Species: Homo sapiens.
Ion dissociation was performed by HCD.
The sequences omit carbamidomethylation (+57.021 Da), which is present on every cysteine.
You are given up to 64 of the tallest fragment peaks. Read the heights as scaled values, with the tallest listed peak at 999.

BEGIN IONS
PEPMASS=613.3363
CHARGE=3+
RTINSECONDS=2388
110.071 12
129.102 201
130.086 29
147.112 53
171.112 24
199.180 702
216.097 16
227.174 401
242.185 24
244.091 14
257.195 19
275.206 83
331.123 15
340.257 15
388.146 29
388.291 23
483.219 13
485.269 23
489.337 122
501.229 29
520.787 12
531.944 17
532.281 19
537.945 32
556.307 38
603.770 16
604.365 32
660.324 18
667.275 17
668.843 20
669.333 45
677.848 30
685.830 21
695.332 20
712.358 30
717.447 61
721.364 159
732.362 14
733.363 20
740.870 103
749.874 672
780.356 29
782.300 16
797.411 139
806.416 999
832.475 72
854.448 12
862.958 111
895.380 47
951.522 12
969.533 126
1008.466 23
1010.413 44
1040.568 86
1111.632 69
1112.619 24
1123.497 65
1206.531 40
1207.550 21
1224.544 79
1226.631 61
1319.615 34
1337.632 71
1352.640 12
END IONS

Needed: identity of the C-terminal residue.
Lysine (K)

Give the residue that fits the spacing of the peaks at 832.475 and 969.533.
The interval measures 137.058 and matches histidine (H), residue mass 137.059.

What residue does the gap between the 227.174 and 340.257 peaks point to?
The residue mass of leucine or isoleucine (L/I) is 113.084, which matches the gap of 113.083.

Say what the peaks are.
110.07 (immonium H), 129.10 (y1-H2O+), 130.09 (y1-NH3+), 147.11 (y1+), 171.11 (int LG), 199.18 (a2+), 216.10 (int SQ), 227.17 (b2+), 242.19 (int LK), 244.09 (int QD), 257.20 (y2-H2O+), 275.21 (y2+), 331.12 (int SQD), 340.26 (b3+), 388.15 (int GSQD), 388.29 (y3+), 485.27 (y8++), 489.34 (y4+), 520.79 (y9++), 537.95 (y15+++), 556.31 (y10++), 604.37 (y5+), 668.84 (y12-H2O++), 669.33 (y12-NH3++), 677.85 (y12++), 712.36 (y13-H2O++), 717.45 (y6+), 721.36 (y13++), 740.87 (y14-H2O++), 749.87 (y14++), 797.41 (y15-H2O++), 806.42 (y15++), 832.48 (y7+), 854.45 (y16-NH3++), 862.96 (y16++), 951.52 (y8-H2O+), 969.53 (y8+), 1040.57 (y9+), 1226.63 (y11+)

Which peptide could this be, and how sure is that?
LLLGSQDAAHDLDTLKK
Estimated probability: 99%
Other candidates: none found